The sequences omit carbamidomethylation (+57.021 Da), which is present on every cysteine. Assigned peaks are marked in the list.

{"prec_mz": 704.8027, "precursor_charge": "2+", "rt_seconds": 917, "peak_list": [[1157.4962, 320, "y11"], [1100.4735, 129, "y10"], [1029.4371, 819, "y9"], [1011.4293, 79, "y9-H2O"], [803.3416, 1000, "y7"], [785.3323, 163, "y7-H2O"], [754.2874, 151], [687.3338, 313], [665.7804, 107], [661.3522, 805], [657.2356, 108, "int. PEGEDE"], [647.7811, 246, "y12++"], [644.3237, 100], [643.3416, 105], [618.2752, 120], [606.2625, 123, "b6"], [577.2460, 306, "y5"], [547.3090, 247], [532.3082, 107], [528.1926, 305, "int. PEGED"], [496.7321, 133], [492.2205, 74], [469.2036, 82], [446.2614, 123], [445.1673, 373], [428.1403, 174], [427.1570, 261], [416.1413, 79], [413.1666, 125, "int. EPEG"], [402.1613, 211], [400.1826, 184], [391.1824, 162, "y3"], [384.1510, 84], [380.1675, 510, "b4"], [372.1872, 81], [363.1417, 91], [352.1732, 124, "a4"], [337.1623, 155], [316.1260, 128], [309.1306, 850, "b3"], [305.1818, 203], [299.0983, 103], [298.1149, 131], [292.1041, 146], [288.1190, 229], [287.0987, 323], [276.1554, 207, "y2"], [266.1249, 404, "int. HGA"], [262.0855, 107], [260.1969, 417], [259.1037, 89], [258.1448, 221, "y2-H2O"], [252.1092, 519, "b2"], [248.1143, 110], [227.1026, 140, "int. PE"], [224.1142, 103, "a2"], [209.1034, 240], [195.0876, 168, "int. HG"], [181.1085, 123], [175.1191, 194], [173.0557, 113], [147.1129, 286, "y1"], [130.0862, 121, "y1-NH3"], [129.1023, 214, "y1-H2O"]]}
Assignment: [+43.0058]-AHGAPEPEGEDEK (99%)
Modifications: carbamylation on the N-terminus; Formula: C57H85N17O25; Theoretical neutral mass: 1407.5903 Da; Matched intensity: 53%; Bonds covered: 9 of 12; Protein match: NF-kappa-B inhibitor beta (NFKBIB, Q15653); Measured neutral mass: 1407.591 Da

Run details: The sample analysed here came from Homo sapiens. The sample: clinical group: histologically normal; time: adult; material: CD4+ T cells; extract: basic reversed-phase peptide fractionation; method: basic reversed-phase fractionation, LTQ Orbitrap Elite; fraction: 13. Enzyme: trypsin. These are HCD spectra.